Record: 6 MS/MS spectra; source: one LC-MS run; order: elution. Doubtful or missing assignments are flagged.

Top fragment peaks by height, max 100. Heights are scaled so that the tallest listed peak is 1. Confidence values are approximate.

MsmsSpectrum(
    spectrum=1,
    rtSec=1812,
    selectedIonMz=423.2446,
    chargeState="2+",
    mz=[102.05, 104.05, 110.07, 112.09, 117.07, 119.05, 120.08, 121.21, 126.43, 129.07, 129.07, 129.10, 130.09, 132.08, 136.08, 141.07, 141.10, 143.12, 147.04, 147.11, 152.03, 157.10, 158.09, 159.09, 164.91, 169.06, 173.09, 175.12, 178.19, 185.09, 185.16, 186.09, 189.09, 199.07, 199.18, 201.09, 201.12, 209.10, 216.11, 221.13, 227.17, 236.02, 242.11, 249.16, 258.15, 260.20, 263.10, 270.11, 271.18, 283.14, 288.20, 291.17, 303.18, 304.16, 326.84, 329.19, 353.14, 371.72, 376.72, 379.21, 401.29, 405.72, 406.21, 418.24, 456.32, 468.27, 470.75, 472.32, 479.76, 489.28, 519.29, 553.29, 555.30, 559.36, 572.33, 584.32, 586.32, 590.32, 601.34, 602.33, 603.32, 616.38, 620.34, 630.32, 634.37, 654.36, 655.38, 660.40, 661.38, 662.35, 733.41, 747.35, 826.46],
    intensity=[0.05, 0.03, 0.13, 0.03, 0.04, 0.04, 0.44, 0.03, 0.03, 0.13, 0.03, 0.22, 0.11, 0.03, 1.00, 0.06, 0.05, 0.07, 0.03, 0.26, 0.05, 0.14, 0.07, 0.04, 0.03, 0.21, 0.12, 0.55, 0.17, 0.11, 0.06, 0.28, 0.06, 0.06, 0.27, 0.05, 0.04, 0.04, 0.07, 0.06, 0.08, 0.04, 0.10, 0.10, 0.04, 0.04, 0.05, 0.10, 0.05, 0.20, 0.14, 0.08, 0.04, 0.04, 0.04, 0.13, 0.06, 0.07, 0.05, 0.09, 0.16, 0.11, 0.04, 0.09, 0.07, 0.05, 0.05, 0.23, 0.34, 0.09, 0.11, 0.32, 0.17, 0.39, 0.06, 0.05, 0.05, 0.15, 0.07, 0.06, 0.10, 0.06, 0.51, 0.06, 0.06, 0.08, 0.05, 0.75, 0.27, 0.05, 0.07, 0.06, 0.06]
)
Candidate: QGTSALIR [confident]
Marked peaks:
ion	m/z
Imm-R-NH3	112.09
a2	158.09
b2-NH3	169.06
y1	175.12
b2	186.09
b3-NH3	270.11
y2-NH3	271.18
y2	288.20
y3	401.29
y4	472.32
y5	559.36
y6	660.40

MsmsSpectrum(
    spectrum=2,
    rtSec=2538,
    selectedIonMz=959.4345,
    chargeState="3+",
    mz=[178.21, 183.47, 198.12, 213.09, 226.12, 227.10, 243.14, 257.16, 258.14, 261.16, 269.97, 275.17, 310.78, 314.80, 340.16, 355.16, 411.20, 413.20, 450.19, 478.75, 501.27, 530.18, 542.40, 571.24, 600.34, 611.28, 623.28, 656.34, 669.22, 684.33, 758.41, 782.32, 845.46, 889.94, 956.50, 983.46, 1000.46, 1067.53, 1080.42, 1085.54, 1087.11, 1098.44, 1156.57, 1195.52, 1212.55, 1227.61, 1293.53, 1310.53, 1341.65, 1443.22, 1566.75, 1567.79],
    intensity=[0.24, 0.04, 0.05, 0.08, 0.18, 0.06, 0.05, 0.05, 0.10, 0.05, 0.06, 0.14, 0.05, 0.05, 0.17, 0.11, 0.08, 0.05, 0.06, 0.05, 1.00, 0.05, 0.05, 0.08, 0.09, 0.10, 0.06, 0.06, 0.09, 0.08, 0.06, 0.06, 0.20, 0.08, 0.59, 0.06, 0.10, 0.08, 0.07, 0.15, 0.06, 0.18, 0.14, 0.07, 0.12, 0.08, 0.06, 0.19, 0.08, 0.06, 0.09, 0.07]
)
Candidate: KNSS(ph)GDLTTNPDPQNAAEPTGTVPEQK [tentative]; else KNS(ph)SGDLTTNPDPQNAAEPTGTVPEQK [tentative]
Marked peaks, assuming the first:
ion	m/z
int(PD)	213.09
b2-NH3	226.12
int(EP)	227.10
b2	243.14
y2-NH3	258.14
y2	275.17
int(PQN)	340.16
int(PEQ)	355.16
int(PQNA)	411.20
y9++	478.75
y4	501.27
b6-H3PO4	571.24
y5	600.34
int(PQNAAE)	611.28
int(PDPQNA)	623.28
b6	669.22
b7-H3PO4	684.33
y7	758.41
b7	782.32
y17++	889.94
y9	956.50
b10-H3PO4	1000.46
y10-H2O	1067.53
b10-H2O	1080.42
y10	1085.54
b10	1098.44
y11	1156.57
b11	1195.52
b12-H3PO4	1212.55
y12	1227.61
b12	1310.53
y13	1341.65
y15	1566.75

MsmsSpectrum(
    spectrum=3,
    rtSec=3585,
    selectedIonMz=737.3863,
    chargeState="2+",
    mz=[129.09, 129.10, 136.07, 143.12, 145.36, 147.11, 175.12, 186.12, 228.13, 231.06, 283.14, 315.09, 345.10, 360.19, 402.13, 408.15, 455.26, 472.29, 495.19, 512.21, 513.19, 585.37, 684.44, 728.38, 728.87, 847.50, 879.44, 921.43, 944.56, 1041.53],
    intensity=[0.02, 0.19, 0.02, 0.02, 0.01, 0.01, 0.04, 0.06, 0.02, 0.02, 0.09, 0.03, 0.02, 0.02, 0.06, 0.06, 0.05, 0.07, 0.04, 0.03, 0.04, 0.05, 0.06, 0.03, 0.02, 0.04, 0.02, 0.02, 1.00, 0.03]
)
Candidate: DDNGKPYVLPSVR(me) [doubtful]
Marked peaks:
ion	m/z
Imm-Y	136.07
int(GK)	186.12
b2	231.06
b3	345.10
int(PYV)	360.19
b4	402.13
y4-NH3	455.26
y4	472.29
b5-H2O	512.21
b5-NH3	513.19
y5	585.37
y6	684.44
prec-H2O++	728.38
y7	847.50
y8	944.56

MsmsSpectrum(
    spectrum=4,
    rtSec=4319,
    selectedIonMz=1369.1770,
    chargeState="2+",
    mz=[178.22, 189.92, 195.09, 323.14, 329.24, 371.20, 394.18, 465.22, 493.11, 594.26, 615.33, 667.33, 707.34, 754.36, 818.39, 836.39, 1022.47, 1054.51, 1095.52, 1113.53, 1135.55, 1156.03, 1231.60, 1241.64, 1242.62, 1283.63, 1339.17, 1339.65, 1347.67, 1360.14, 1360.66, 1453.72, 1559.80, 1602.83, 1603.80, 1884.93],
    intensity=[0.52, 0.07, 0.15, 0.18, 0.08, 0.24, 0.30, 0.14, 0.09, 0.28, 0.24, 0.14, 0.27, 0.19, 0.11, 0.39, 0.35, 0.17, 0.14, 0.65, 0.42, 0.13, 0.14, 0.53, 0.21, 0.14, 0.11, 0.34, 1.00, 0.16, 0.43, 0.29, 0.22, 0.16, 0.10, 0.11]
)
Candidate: GHQAAEIEWLGFRKPSQ(deam)ADMLHSK [tentative]; else GHQAAEIEWLGFRKPSQADMLHSK as its M+1 isotope [doubtful]
Marked peaks, assuming the first:
ion	m/z
b2	195.09
b3	323.14
y3	371.20
b4	394.18
b5	465.22
b6	594.26
y5	615.33
b7	707.34
b8-H2O	818.39
b8	836.39
b9	1022.47
b10	1135.55
y11	1242.62
b12	1339.65
prec-NH3++	1360.66
y14	1602.83
y16-NH3	1884.93

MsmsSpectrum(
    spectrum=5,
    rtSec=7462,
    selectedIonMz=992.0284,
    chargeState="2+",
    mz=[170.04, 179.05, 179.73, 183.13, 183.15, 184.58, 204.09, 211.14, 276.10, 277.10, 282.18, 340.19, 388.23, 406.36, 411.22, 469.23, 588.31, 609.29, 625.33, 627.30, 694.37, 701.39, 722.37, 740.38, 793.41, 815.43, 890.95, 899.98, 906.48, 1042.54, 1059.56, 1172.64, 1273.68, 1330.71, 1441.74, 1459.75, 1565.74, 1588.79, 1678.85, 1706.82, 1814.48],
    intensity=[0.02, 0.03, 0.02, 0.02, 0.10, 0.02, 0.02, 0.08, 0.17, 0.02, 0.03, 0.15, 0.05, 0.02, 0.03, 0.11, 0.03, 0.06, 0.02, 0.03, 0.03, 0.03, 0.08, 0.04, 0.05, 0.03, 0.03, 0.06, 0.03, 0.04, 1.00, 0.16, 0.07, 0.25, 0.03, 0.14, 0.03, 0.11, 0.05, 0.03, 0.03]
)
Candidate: IAPLEEGTLPFNLAEAQR(me) [leaning]
Marked peaks:
ion	m/z
int(PL-CO)	183.15
int(PL)	211.14
b3	282.18
int(PLE)	340.19
y3	388.23
int(APLE)	411.22
int(PLEE)	469.23
y5	588.31
int(PLEEGT)	627.30
y6	701.39
b8-H2O	793.41
y7	815.43
y9-NH3	1042.54
y9	1059.56
y10	1172.64
y11	1273.68
y12	1330.71
y13-H2O	1441.74
y13	1459.75
y14	1588.79

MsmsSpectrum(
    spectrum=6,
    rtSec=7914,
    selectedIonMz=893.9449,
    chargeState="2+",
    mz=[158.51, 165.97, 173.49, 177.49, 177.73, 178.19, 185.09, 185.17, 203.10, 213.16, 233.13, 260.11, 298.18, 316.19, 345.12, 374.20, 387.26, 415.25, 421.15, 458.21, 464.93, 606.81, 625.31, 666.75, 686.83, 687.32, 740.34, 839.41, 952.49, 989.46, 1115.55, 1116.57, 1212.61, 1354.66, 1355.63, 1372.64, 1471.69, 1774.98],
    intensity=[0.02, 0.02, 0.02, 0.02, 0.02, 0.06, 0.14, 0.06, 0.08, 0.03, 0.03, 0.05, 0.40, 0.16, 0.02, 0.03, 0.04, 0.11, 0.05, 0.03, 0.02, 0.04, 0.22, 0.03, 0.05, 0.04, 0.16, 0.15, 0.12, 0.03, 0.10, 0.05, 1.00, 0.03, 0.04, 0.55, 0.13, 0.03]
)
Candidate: TTLVC(cam)PYLVDTGMFR(me) [leaning]
Marked peaks:
ion	m/z
b2-H2O	185.09
int(LV-CO)	185.17
b2	203.10
int(LV)	213.16
int(VC(cam))	260.11
b3-H2O	298.18
b3	316.19
int(PYL)	374.20
a4	387.26
b4	415.25
int(C(cam)PY)	421.15
y10++	606.81
y5	625.31
y11++	686.83
y6	740.34
y7	839.41
y8	952.49
y9	1115.55
y10	1212.61
y11	1372.64
y12	1471.69

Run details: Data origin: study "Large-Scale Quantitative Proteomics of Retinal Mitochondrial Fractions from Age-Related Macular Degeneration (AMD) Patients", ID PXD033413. Organism(s): Homo sapiens. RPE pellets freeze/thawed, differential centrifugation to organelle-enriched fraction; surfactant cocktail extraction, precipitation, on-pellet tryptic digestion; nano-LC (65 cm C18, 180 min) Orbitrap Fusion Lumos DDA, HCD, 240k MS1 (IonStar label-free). The sample: material: retinal pigment epithelium, organelle-enriched fraction; clinical group: early AMD (Minnesota Grading System stage 2). Digested with trypsin. Tandem mass spectra were obtained on Orbitrap Fusion Lumos.